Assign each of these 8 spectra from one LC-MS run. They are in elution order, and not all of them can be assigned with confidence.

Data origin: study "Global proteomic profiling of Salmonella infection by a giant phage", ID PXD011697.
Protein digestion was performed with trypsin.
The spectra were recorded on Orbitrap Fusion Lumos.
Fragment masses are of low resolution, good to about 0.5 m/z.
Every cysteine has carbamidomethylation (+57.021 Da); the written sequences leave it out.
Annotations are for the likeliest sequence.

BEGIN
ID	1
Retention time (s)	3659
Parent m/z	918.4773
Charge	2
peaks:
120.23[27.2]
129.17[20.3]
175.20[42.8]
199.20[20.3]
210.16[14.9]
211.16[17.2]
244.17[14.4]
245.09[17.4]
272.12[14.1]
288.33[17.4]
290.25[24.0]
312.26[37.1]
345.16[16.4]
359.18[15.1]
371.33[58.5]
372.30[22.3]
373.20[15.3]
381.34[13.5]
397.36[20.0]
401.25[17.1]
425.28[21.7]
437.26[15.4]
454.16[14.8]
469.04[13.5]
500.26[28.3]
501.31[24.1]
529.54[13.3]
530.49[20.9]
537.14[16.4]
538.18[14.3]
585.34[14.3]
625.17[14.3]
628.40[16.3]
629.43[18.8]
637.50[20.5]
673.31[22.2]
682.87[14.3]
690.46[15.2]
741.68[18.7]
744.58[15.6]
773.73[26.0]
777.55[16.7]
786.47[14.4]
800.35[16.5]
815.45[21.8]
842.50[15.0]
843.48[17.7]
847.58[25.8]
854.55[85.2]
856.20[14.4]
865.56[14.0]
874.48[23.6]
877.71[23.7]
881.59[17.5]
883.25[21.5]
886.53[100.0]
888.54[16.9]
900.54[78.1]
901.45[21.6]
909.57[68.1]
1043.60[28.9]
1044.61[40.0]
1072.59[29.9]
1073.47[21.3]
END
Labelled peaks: 120.23 = immonium F, 175.20 = y1, 272.12 = b3-H2O, 290.25 = b3, 371.33 = y3, 437.26 = b4, 500.26 = y4, 628.40 = y5, 842.50 = y7, 1043.60 = y9
Putative IDs:
1) AAFM(ox)QNISNTLKEPVR isolated at M+1 [0.95]
Calculated mass: 1833.9407 Da
Cleavages seen: 8 of 15

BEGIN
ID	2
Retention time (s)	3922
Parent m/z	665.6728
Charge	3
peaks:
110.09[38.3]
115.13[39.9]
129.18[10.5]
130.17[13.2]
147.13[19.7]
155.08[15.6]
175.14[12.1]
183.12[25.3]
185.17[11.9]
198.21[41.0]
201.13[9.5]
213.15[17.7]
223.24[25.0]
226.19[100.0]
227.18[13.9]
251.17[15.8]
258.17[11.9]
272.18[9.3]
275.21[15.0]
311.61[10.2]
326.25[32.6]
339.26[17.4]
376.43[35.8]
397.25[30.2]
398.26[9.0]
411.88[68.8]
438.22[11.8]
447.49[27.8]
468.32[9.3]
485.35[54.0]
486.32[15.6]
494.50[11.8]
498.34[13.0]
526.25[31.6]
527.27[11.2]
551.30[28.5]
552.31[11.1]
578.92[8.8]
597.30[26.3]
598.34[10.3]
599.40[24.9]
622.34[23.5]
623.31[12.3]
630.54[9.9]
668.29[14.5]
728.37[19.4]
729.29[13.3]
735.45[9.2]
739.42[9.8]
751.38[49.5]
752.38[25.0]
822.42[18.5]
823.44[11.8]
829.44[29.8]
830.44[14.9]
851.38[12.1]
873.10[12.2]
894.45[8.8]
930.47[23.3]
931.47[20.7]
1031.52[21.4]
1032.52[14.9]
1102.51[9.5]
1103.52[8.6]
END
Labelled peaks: 147.13 = y1, 198.21 = a2, 226.19 = b2, 258.17 = y2-NH3, 275.21 = y2, 376.43 = b7(2+), 411.88 = b8(2+), 438.22 = b4, 447.49 = b9(2+), 468.32 = y4-NH3, 485.35 = y4, 486.32 = y4 iso1, 551.30 = b5, 552.31 = b5 iso1, 599.40 = y5, 622.34 = b6, 623.31 = b6 iso1, 728.37 = y6, 751.38 = b7, 752.38 = b7 iso1, 822.42 = b8, 823.44 = b8 iso1, 829.44 = y7, 830.44 = y7 iso1, 930.47 = y8, 1031.52 = y9, 1032.52 = y9 iso1, 1102.51 = y10
Putative IDs:
1) (+26)-AQPDLAEAAATTTENPLQK [0.85]
Calculated mass: 1993.9956 Da
Cleavages seen: 15 of 18

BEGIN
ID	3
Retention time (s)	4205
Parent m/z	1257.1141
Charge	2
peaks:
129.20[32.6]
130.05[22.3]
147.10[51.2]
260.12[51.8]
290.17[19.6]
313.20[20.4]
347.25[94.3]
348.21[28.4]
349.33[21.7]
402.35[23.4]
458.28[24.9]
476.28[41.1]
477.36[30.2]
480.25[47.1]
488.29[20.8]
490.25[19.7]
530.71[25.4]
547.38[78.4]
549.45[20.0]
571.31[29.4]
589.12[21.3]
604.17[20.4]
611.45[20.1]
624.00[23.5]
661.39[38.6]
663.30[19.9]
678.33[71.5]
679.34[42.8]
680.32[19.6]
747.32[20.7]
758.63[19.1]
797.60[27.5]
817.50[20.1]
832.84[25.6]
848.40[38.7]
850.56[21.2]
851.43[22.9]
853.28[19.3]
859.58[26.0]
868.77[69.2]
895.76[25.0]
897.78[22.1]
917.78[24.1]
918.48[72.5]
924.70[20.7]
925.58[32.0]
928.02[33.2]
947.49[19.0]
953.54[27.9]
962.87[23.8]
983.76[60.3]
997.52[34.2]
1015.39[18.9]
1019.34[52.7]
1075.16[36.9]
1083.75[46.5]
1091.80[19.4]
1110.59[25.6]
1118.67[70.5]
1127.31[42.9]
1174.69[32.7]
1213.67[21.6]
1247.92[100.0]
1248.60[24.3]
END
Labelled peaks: 129.20 = y1-H2O, 147.10 = y1, 260.12 = y2, 313.20 = b3-H2O, 347.25 = y3, 458.28 = y4-H2O, 476.28 = y4, 547.38 = y5, 571.31 = b5-H2O, 589.12 = b5, 624.00 = y12(2+), 678.33 = y6, 758.63 = y14(2+), 832.84 = b15(2+), 848.40 = y8, 947.49 = y9, 953.54 = y18-H2O(2+), 997.52 = b9, 1091.80 = y20(2+), 1110.59 = b10, 1247.92 = parent-H2O(2+), 1248.60 = b11-H2O
Putative IDs:
1) ENSQ(deam)EAHEAIRPSDVAVMAESLK isolated at M+1 [0.50]
2) ENSQEAHEAIRPSDVAVMAESLK isolated at M+2 [0.25]
3) EN(deam)SQEAHEAIRPSDVAVMAESLK isolated at M+1 [0.15]
The 1 Da shift has two readings: isotope or deamidation.

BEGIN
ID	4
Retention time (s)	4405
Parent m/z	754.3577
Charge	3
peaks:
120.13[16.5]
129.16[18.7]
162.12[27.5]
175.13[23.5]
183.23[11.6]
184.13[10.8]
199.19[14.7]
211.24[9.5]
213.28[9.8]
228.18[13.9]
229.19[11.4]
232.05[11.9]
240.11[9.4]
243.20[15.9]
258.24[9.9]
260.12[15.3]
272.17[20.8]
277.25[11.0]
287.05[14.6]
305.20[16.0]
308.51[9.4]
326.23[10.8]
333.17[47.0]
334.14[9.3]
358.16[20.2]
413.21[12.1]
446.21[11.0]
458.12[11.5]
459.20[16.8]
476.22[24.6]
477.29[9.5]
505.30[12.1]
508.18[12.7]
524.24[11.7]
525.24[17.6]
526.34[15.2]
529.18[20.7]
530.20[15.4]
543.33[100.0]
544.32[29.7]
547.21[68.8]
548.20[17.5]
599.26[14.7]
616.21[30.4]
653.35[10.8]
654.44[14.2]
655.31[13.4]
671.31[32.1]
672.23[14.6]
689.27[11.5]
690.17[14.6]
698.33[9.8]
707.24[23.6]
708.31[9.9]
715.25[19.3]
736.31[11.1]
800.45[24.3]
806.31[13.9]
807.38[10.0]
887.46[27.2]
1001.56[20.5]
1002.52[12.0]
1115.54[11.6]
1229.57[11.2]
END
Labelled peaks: 120.13 = immonium F, 162.12 = a1, 175.13 = y1, 272.17 = y5(2+), 305.20 = b2, 333.17 = y3, 446.21 = y4, 459.20 = b4-NH3, 476.22 = b4, 477.29 = b4 iso1, 529.18 = b5-H2O, 543.33 = y5, 544.32 = y5 iso1, 547.21 = b5, 548.20 = b5 iso1, 653.35 = y6-H2O, 671.31 = y6, 672.23 = y6 iso1, 689.27 = b6-H2O, 707.24 = b6, 708.31 = b6 iso1, 800.45 = y7, 806.31 = b7, 887.46 = y8, 1001.56 = y9, 1002.52 = y9 iso1, 1115.54 = y10, 1229.57 = y11
Putative IDs:
1) (ac)-FDGNACVLLNNNSEQPIGTR [0.45]
2) (ac)-FDGNACVILNNNSEQPIGTR [0.45]
Mass alone cannot separate the I and L versions.

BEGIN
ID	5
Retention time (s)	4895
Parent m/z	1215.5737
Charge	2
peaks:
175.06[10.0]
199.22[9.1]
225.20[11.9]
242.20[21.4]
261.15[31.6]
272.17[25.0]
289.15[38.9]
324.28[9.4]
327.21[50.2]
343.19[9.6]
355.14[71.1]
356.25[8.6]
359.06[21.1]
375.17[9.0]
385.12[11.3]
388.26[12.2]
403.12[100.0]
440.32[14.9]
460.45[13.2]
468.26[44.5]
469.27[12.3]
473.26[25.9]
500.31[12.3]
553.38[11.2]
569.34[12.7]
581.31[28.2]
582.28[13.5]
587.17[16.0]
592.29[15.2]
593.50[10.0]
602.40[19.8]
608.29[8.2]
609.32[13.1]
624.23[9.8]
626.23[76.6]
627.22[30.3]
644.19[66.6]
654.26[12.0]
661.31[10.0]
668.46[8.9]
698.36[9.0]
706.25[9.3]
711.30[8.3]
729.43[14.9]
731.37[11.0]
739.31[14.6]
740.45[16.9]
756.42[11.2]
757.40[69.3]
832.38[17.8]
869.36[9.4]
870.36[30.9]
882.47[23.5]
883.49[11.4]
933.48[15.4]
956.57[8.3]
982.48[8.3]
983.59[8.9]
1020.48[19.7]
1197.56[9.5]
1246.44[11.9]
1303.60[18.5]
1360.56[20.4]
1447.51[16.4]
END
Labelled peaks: 175.06 = y1, 261.15 = a2, 272.17 = y2, 289.15 = b2, 359.06 = y3, 375.17 = a3, 385.12 = b3-H2O, 403.12 = b3, 473.26 = y4, 500.31 = b4, 587.17 = b5, 602.40 = y5, 626.23 = b6-H2O, 627.22 = b6-H2O iso1, 644.19 = b6, 729.43 = a7, 731.37 = y6, 739.31 = b7-H2O, 757.40 = b7, 832.38 = y7, 870.36 = b8, 933.48 = y8, 983.59 = b9, 1020.48 = y9, 1246.44 = y11, 1303.60 = y12, 1360.56 = y13, 1447.51 = y14
Putative IDs:
1) (+26)-DFNPSGIILSGGPESTTEENSPR [0.90]
Calculated mass: 2429.1347 Da
Cleavages seen: 20 of 22

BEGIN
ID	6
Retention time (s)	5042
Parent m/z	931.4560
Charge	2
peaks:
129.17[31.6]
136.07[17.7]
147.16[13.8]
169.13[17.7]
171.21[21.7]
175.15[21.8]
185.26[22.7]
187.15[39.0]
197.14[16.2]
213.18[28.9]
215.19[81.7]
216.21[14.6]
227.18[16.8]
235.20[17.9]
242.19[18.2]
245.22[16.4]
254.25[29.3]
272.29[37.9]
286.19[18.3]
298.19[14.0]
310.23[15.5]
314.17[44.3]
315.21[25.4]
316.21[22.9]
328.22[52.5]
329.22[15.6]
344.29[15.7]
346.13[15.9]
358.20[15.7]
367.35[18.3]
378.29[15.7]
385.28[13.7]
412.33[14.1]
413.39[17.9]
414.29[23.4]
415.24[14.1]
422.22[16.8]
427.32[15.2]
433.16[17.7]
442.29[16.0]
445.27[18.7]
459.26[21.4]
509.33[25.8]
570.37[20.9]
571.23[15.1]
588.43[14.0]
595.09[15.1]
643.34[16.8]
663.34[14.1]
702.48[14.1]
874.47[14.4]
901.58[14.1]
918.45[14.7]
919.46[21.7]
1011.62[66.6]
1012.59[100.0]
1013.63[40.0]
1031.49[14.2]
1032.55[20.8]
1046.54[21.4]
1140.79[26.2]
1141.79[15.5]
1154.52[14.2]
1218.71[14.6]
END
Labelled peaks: 129.17 = y1-H2O, 136.07 = immonium Y, 147.16 = y1, 187.15 = a2, 197.14 = b2-H2O, 215.19 = b2, 310.23 = b3-H2O, 328.22 = b3, 433.16 = y4, 459.26 = b4, 570.37 = y5, 588.43 = b5, 702.48 = y12(2+), 919.46 = y8, 1032.55 = y9
Putative IDs:
1) DVLMEEIIAN(deam)YHANTK [0.65]
2) DVLMEEIIANYHANTK isolated at M+1 [0.15]
The 1 Da shift has two readings: isotope or deamidation.

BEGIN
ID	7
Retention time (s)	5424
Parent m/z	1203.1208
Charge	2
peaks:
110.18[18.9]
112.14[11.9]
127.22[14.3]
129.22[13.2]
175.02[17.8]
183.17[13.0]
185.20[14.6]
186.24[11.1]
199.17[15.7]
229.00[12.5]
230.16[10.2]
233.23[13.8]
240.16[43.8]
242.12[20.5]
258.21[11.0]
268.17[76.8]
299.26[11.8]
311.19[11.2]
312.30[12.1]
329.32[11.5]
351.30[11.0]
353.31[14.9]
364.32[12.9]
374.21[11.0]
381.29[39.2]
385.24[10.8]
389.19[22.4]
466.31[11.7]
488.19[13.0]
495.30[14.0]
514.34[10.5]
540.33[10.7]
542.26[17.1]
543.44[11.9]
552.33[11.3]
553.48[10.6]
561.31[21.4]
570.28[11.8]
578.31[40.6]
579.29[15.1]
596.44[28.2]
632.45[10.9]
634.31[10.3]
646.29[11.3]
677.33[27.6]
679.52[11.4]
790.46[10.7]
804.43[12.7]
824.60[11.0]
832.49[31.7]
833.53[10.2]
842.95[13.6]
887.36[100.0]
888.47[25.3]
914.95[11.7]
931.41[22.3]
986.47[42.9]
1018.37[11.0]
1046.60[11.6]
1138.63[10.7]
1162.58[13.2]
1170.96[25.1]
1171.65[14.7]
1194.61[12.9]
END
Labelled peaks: 110.18 = immonium H, 240.16 = a2, 268.17 = b2, 353.31 = a3, 364.32 = b3-NH3, 381.29 = b3, 495.30 = b4, 578.31 = b5-H2O, 596.44 = b5, 677.33 = y5, 790.46 = y6, 804.43 = a7, 832.49 = b7, 833.53 = b7 iso1, 887.36 = y7, 888.47 = y7 iso1, 931.41 = b8, 986.47 = y8, 1046.60 = b9
Putative IDs:
1) (+26)-QLINTVHVDM(ox)LIVPLRDEEE [0.90]
Calculated mass: 2404.2308 Da
Cleavages seen: 11 of 19

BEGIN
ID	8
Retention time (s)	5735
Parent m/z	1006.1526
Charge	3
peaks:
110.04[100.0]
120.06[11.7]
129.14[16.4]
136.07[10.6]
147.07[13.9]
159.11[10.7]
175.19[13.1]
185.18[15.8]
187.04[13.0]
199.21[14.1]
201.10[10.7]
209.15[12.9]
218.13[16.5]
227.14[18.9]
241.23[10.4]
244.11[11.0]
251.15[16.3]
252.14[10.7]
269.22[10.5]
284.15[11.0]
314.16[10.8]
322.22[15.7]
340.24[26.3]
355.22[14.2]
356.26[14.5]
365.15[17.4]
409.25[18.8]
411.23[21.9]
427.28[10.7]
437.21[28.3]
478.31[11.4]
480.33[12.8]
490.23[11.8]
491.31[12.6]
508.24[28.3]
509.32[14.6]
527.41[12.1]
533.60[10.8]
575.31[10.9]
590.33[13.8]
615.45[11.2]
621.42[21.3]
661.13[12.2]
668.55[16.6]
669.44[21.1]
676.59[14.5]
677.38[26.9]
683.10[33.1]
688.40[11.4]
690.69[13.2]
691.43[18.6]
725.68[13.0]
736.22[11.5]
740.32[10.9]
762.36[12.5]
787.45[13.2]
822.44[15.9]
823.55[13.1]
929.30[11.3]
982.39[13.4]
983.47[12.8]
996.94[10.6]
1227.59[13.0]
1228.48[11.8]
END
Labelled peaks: 110.04 = immonium H, 120.06 = immonium F, 129.14 = y1-H2O, 147.07 = y1, 159.11 = a2, 187.04 = b2, 201.10 = y2-NH3, 218.13 = y2, 365.15 = y3, 409.25 = a4, 437.21 = b4, 478.31 = y4, 490.23 = b5-H2O, 508.24 = b5, 621.42 = b6, 683.10 = b12(2+), 822.44 = y8, 982.39 = b9, 1227.59 = b11, 1228.48 = b11 iso1
Putative IDs:
1) GELHAIDMDMNHIPDAAM(ox)TIATTALFAK isolated at M+2 [0.70]
2) GELHAIDMDM(ox)NHIPDAAMTIATTALFAK isolated at M+2 [0.20]
Localization is not certain.